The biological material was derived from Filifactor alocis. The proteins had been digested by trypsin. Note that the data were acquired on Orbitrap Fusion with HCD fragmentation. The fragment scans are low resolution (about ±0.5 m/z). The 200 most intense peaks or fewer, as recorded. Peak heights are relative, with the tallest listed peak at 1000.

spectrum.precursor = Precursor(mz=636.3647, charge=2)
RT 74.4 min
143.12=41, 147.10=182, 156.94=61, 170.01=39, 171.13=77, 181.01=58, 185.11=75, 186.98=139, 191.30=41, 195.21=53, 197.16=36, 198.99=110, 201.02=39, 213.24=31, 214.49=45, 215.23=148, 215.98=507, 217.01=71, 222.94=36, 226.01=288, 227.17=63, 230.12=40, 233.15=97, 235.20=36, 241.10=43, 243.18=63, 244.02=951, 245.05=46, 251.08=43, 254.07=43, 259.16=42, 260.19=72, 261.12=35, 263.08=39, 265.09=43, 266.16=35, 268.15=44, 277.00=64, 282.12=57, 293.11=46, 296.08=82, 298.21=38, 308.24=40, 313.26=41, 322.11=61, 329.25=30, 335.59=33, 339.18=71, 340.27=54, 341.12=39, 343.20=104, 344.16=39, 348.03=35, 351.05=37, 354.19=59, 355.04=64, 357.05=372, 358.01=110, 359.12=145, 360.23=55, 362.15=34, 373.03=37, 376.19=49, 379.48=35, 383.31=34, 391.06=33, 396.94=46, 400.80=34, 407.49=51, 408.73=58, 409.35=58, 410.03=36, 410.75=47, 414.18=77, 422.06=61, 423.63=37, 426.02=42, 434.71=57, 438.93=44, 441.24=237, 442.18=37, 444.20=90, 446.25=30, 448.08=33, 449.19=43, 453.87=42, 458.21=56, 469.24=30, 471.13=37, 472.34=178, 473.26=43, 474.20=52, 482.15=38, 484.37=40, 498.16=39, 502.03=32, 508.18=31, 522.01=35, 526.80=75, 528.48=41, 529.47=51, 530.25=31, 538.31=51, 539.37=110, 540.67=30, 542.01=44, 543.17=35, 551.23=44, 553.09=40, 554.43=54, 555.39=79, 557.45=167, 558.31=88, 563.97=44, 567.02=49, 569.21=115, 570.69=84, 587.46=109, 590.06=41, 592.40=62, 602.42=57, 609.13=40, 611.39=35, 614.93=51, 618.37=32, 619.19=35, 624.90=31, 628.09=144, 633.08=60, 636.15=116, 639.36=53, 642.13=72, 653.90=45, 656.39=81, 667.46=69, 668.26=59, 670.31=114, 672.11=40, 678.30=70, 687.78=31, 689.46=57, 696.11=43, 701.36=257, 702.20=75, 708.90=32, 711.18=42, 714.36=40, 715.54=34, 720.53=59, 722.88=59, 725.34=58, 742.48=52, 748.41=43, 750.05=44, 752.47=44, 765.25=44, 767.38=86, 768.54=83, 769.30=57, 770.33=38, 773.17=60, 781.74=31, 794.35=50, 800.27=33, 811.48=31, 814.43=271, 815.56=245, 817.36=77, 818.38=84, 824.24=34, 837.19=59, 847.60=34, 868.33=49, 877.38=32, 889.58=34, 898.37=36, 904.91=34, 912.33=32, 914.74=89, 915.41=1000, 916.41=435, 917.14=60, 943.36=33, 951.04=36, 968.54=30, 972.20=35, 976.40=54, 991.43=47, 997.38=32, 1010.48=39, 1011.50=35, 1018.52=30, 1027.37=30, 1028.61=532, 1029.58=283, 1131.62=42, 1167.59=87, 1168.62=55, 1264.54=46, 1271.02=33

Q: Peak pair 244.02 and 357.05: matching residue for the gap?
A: For a gap of 113.03, the match is leucine or isoleucine (L/I), with residue mass 113.08.

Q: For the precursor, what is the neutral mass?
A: 1270.715 Da, i.e. (m/z − 1.00728) × 2.

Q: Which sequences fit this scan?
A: NEITLNDIVIK
Chance of being right: 99%

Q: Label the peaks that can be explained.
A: 915.41 -> y8; 244.02 -> b2; 1028.61 -> y9; 215.98 -> a2; 916.41 -> y8 13C; 357.05 -> b3; 226.01 -> b2-18; 1029.58 -> y9 13C; 814.43 -> y7; 701.36 -> y6; 441.24 -> b4-17; 147.10 -> y1; 472.34 -> y4; 359.12 -> y3; 569.21 -> y5-18; 358.01 -> b3 13C; 587.46 -> y5; 702.20 -> y6 13C; 260.19 -> y2; 473.26 -> y4 13C; 442.18 -> b4-17 13C; 800.27 -> b7

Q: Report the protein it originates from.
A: Cytidylate kinase (cmk, D6GPY2), residues 70 to 80.

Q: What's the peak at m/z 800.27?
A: The peak at m/z 800.27 is b7: the first 7 residues (NEITLND), charge 1+.